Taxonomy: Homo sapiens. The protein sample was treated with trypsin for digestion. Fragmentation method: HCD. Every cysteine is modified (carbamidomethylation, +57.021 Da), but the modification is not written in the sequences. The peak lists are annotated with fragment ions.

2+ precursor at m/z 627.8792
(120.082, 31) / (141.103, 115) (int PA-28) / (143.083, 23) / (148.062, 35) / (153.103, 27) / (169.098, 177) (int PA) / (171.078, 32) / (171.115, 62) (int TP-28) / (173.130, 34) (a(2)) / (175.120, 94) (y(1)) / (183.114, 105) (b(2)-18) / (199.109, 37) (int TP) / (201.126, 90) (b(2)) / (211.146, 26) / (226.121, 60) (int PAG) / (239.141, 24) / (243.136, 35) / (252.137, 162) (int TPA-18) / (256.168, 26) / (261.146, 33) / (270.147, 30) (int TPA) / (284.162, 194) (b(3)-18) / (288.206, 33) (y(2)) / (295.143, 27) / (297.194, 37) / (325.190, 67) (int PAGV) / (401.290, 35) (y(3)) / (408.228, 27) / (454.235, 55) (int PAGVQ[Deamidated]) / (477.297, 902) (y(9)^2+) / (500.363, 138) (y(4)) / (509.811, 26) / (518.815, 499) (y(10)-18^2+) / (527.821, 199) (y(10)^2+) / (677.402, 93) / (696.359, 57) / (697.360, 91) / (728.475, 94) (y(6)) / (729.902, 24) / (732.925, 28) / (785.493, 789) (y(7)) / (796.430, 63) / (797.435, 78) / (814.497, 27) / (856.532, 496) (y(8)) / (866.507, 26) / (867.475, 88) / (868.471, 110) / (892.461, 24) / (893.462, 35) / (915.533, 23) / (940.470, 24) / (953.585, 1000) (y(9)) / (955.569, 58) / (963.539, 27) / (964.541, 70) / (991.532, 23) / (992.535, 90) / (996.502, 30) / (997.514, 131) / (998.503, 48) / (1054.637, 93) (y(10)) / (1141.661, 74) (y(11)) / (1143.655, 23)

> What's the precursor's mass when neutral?
From (m/z − 1.00728) × 2 we get 1253.744 Da.

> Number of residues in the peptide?
It has 12 residues.

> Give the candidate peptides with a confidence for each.
LSTPAGVQ[Deamidated]VILR, probability 99%

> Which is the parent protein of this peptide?
Large ribosomal subunit protein bL34m (MRPL34, Q9BQ48), residues 70 to 81.

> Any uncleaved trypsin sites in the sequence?
It has none.

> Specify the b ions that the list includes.
b2.

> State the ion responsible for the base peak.
Identity of m/z 953.585: y(9) - the last 9 residues (PAGVQVILR), charge 1+.